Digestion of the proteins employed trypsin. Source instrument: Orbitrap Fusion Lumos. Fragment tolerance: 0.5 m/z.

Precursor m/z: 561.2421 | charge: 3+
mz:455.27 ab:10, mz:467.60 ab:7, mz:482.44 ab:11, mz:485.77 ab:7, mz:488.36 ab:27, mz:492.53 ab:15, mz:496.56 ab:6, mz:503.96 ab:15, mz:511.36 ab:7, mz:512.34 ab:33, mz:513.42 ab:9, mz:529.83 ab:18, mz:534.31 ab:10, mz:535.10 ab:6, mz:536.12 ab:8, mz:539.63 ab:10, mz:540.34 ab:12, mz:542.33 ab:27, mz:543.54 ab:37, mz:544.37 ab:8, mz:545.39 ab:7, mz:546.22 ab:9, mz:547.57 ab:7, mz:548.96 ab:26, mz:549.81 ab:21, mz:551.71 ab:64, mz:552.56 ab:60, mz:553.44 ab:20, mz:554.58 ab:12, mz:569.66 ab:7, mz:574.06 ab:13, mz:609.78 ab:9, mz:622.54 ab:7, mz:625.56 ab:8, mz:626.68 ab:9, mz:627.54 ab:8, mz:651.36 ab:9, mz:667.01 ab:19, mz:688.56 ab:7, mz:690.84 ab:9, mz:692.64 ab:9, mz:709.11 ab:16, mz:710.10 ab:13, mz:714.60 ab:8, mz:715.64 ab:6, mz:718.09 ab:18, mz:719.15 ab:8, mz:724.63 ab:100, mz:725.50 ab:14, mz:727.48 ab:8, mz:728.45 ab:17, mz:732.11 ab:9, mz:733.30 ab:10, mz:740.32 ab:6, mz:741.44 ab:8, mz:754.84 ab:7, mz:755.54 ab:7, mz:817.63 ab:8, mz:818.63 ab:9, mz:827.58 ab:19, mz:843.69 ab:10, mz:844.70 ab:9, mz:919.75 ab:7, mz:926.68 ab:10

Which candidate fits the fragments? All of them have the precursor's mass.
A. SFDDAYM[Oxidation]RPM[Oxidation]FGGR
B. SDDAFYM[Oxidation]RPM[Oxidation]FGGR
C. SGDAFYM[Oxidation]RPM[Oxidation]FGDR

Pick A, SFDDAYM[Oxidation]RPM[Oxidation]FGGR.

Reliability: 0.95
Peaks accounted for:
m/z 724.63: y12^2+
m/z 667.01: y11^2+
m/z 492.53: y8^2+
m/z 574.06: y9^2+
m/z 536.12: b5